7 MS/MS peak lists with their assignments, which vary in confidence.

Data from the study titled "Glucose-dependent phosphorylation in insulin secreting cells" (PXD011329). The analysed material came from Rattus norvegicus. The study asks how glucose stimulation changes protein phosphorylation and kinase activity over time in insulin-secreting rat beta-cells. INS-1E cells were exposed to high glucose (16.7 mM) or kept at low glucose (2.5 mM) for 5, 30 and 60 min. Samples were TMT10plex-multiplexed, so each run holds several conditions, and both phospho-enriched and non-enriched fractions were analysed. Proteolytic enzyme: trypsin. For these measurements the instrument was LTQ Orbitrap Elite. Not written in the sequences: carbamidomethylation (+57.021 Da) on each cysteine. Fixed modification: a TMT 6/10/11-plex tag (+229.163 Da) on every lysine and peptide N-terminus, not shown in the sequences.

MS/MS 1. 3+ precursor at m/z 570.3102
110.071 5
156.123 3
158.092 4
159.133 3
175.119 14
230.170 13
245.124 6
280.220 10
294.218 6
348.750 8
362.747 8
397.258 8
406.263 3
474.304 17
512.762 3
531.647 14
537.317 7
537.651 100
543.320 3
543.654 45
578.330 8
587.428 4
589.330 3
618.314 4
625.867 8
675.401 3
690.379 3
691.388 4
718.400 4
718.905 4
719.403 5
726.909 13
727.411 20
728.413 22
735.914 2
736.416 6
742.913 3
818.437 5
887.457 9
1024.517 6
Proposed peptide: KHS(+79.97)QTDLVSR (almost certain)
Formula: C64[13C]8H124N19[15N]2O24P | Residues the ladder does not order: L7-S9
Peak assignments: 110.071 [H immonium], 158.092 [y1-NH3], 175.119 [y1], 230.170 [cleaved tag], 245.124 [y2-NH3], 294.218 [b1²⁺], 362.747 [b2²⁺], 397.258 [b3-H3PO4²⁺], 474.304 [y4], 512.762 [y9-H3PO4²⁺], 537.651 [parent-H3PO4³⁺], 587.428 [b1], 589.330 [y5], 618.314 [b6²⁺], 625.867 [b7-H3PO4²⁺], 675.401 [b8-H3PO4²⁺], 690.379 [y6], 818.437 [y7], 887.457 [y8-H3PO4], 1024.517 [y9-H3PO4]

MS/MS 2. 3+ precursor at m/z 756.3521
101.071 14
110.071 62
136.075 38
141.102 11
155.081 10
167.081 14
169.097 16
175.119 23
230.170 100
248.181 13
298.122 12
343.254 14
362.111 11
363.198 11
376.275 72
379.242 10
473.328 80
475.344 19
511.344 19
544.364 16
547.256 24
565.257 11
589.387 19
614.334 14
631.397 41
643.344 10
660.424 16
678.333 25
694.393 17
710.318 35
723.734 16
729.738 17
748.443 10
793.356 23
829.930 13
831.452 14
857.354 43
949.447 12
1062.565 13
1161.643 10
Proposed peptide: SDDYM(+15.99)PMS(+79.97)PTSVSAPK (more likely than not); else SDDYM(+15.99)PMSPTS(+79.97)VSAPK (less likely); else SDDYM(+15.99)PMSPT(+79.97)SVSAPK (less likely)
Positional isomers that this scan does not fully resolve.
Peak assignments (first sequence): 136.075 [Y immonium], 230.170 [cleaved tag], 376.275 [y1], 473.328 [y2], 544.364 [y3], 547.256 [b3], 631.397 [y4], 710.318 [b4], 793.356 [b5-CH4SO], 857.354 [b5]

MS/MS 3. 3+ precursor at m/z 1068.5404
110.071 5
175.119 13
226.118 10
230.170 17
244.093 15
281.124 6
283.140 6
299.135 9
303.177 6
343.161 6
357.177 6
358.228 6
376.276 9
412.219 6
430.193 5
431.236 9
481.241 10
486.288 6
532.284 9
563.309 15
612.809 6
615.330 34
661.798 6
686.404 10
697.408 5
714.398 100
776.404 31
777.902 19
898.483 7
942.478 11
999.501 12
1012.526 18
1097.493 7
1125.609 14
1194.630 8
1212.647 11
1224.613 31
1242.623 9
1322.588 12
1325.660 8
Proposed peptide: QQEVPSNLSVNELLTPQGPS(+79.97)PFTQQR (almost certain)
Formula: C133[13C]4H221N37[15N]O48P | Residues the ladder does not order: P5-S6, V10-T15, P16-S20, P21-F22
Peak assignments: 175.119 [y1], 226.118 [int PQ], 230.170 [cleaved tag], 244.093 [int NE], 281.124 [int PSN-H2O], 283.140 [int PQG], 299.135 [int PSN], 303.177 [y2], 343.161 [int VNE], 357.177 [int QEV], 358.228 [b1], 412.219 [int PSNL], 430.193 [int SVNE], 431.236 [y3], 486.288 [b2], 532.284 [y4], 612.809 [y11-H3PO4²⁺], 615.330 [b3], 661.798 [y11²⁺], 686.404 [a4], 714.398 [b4], 776.404 [y6], 898.483 [b6], 942.478 [y8-H3PO4], 999.501 [y9-H3PO4], 1012.526 [b7], 1125.609 [b8], 1194.630 [b9-H2O], 1212.647 [b9], 1224.613 [y11-H3PO4], 1322.588 [y11], 1325.660 [y12-H3PO4]

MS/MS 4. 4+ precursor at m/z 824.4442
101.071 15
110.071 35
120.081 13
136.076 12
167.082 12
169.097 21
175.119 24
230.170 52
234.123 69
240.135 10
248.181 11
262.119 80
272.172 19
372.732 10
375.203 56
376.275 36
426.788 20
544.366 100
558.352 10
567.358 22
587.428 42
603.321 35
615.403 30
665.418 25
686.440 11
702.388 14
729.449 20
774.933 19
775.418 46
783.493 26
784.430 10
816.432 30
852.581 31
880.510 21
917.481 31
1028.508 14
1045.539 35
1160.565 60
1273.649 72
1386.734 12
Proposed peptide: KPPAPPSPVQSQSPSTNWS(+79.97)PAAPAK (more likely than not); else KPPAPPSPVQSQSPS(+79.97)TNWSPAAPAK (less likely)
Positional isomers that this scan does not fully resolve.
Peak assignments (first sequence): 101.071 [Q immonium], 230.170 [cleaved tag], 240.135 [int PAA], 376.275 [y1], 426.788 [b4²⁺], 544.366 [y3], 558.352 [b7-H2O²⁺], 567.358 [b7²⁺], 587.428 [b1], 615.403 [y4], 665.418 [b9²⁺], 686.440 [y5], 729.449 [b10²⁺], 783.493 [y6], 880.510 [b13²⁺]

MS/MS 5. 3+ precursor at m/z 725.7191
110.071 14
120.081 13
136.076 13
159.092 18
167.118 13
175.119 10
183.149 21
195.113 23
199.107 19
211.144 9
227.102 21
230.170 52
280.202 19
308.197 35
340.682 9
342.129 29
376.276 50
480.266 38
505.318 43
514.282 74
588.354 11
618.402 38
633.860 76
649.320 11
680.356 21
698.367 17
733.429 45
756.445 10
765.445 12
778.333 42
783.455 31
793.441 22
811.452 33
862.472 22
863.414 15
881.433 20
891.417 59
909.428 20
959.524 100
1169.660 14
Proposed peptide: SQS(+79.97)PSLPPLPEDLEK (highly likely)
Formula: C88[13C]8H158N19[15N]2O33P | Residues the ladder does not order: S1-L6, P8-L9
Peak assignments: 167.118 [int PP-CO], 183.149 [int LP-CO], 195.113 [int PP], 199.107 [int PE-CO], 211.144 [int LP], 227.102 [int PE], 230.170 [cleaved tag], 308.197 [int LPP], 342.129 [int PED], 376.276 [y1], 480.266 [y6²⁺], 505.318 [y2], 514.282 [b3-H3PO4], 618.402 [y3], 633.860 [y9²⁺], 649.320 [int PPLPED], 698.367 [b5-H3PO4], 733.429 [y4], 778.333 [b5-H2O], 811.452 [b6-H3PO4], 862.472 [y5], 881.433 [a6], 891.417 [b6-H2O], 909.428 [b6], 959.524 [y6], 1169.660 [y8]

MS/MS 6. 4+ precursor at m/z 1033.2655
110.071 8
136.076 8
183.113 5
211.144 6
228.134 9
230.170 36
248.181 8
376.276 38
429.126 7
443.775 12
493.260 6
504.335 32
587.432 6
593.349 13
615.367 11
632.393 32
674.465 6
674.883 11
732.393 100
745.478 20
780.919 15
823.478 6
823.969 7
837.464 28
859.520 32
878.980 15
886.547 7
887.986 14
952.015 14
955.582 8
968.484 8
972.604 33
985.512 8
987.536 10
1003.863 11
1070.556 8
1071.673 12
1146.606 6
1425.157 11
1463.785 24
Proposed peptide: KSPDLGEYDPLTQADSDES(+79.97)EDDLVLNLQQK (about even); else KSPDLGEYDPLTQADS(+79.97)DESEDDLVLNLQQK (about even)
Positional isomers that this scan does not fully resolve.
Peak assignments (first sequence): 136.076 [Y immonium], 211.144 [int PL], 228.134 [int LN], 230.170 [cleaved tag], 376.276 [y1], 443.775 [b4²⁺], 504.335 [y2], 587.432 [b1], 593.349 [b7²⁺], 615.367 [y3-NH3], 632.393 [y3], 674.465 [b2], 674.883 [b8²⁺], 732.393 [b9²⁺], 745.478 [y4], 780.919 [b10²⁺], 837.464 [b11²⁺], 859.520 [y5], 878.980 [b12-H2O²⁺], 886.547 [b4], 887.986 [b12²⁺], 952.015 [b13²⁺], 955.582 [y6-NH3], 972.604 [y6], 987.536 [b14²⁺], 1071.673 [y7], 1463.785 [b9]

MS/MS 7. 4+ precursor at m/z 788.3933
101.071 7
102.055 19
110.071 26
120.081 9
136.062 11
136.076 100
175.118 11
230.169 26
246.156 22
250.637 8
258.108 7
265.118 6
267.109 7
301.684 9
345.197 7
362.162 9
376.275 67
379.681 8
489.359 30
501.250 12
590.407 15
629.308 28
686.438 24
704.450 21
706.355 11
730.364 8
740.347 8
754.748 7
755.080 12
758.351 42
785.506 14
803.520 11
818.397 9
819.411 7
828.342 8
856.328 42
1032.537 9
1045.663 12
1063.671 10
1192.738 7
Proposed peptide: DSS(+79.97)QEYTDSTGIDLHEFLVNTLK (about even); else DS(+79.97)SQEYTDSTGIDLHEFLVNTLK (about even)
Positional isomers that this scan does not fully resolve.
Peak assignments (first sequence): 101.071 [Q immonium], 102.055 [E immonium], 110.071 [H immonium], 120.081 [F immonium], 136.076 [Y immonium], 230.169 [cleaved tag], 258.108 [int QE], 265.118 [int YT], 267.109 [int HE], 345.197 [b1], 376.275 [y1], 489.359 [y2], 501.250 [b3-H3PO4], 590.407 [y3], 629.308 [b4-H3PO4], 686.438 [y4-H2O], 704.450 [y4], 758.351 [b5-H3PO4], 785.506 [y5-H2O], 803.520 [y5], 856.328 [b5], 1045.663 [y7-H2O], 1063.671 [y7]